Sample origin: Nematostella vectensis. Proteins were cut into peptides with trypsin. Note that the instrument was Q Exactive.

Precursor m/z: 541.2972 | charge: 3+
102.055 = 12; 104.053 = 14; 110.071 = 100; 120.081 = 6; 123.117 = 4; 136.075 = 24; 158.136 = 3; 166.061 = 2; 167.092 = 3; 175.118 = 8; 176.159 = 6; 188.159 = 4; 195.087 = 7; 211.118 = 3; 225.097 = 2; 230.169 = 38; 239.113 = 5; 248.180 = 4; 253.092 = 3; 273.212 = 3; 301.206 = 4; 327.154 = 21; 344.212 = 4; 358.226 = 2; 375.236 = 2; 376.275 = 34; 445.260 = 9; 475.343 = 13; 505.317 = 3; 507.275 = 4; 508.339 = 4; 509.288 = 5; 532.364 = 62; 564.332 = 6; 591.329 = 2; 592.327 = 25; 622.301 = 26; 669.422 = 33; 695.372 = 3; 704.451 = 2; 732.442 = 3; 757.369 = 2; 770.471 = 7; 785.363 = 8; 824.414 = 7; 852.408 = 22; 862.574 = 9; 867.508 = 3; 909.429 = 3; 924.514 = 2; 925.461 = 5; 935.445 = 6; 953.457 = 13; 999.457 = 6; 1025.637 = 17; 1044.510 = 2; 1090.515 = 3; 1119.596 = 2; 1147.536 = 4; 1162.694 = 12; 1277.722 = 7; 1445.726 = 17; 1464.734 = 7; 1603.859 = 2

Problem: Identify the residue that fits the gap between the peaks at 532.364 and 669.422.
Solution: That is a gap of 137.058, so it matches histidine (H) (residue mass 137.059).

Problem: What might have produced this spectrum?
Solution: {"(+229.16)-AGSFMETHGVK(+229.16)": "99%"}

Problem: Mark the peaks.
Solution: 102.055: imm E, 104.053: imm M, 110.071: imm H, 120.081: imm F, 167.092: internal HG-CO, 195.087: internal HG, 211.118: internal TH-CO, 230.169: whole tag, 239.113: internal TH, 273.212: a1, 301.206: b1, 358.226: b2, 376.275: y1, 445.260: b3, 475.343: y2, 532.364: y3, 564.332: a4, 592.327: b4, 669.422: y4, 770.471: y5, 824.414: a6, 852.408: b6, 925.461: a7, 935.445: b7-H2O, 953.457: b7, 1090.515: b8, 1147.536: b9